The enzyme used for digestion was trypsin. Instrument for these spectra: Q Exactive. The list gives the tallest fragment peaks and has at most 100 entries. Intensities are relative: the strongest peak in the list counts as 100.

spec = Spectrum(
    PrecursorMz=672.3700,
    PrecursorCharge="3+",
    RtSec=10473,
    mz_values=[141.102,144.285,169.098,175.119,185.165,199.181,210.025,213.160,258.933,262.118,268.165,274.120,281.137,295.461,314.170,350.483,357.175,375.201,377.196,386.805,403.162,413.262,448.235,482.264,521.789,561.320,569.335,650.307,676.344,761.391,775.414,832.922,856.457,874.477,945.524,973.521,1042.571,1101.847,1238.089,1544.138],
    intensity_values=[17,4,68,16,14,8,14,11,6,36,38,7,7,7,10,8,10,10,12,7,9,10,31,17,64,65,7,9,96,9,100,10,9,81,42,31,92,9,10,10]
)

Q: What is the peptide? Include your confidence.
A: VILQDFTGVPAVVDLAAMR, 99%

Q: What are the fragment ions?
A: 175.119 y1 | 377.196 y3 | 448.235 y4 | 561.320 y5 | 676.344 y6 | 775.414 y7 | 945.524 y9 | 1042.571 y10 | 521.789 y10 2+ | 213.160 b2 | 569.335 b5 | 874.477 b8 | 856.457 b8-H2O | 185.165 a2 | 141.102 internal PA-CO | 169.098 internal PA | 268.165 internal VPA | 274.120 internal AAM | 314.170 internal VVD | 357.175 internal LQD | 482.264 internal PAVVD

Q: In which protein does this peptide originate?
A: Cytoplasmic aconitate hydratase (aco-1, Q23500), residues 81 to 99.